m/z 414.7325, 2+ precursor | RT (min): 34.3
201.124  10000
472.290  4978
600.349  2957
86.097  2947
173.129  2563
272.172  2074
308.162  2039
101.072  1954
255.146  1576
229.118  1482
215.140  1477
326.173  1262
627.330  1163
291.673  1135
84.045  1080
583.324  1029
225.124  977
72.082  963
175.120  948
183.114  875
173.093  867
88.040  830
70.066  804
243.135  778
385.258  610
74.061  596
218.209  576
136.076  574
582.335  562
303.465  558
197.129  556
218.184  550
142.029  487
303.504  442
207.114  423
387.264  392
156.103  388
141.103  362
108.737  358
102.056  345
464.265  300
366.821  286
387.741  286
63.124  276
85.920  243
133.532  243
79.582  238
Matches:
  DLQSLPR | confident
PTMs: none | Formula: C35H61N11O12 | Theoretical neutral mass: 827.4501 Da | Precursor error: +0.4 ppm | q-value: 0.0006 | Precursor neutral mass: 827.450 Da | Order not shown by the fragments: D1-L2
Fragment ions:
175.120,y1
272.172,y2
385.258,y3
472.290,y4
600.349,y5
229.118,b2
255.146,y2-NH3
582.335,y5-H2O
583.324,y5-NH3
291.673,y5-H2O++
88.040,a1
201.124,a2
70.066,imm. P
84.045,imm. Q-NH3
86.097,imm. L/I
101.072,imm. Q

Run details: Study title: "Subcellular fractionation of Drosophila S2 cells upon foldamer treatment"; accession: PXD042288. In terms of species, the sample is from Drosophila melanogaster. Conditions of this sample: material: cultured cells; medium: Schneider's Drosophila medium; time: 48 h. The digest was prepared with trypsin. Acquisition: HCD on Q Exactive HF.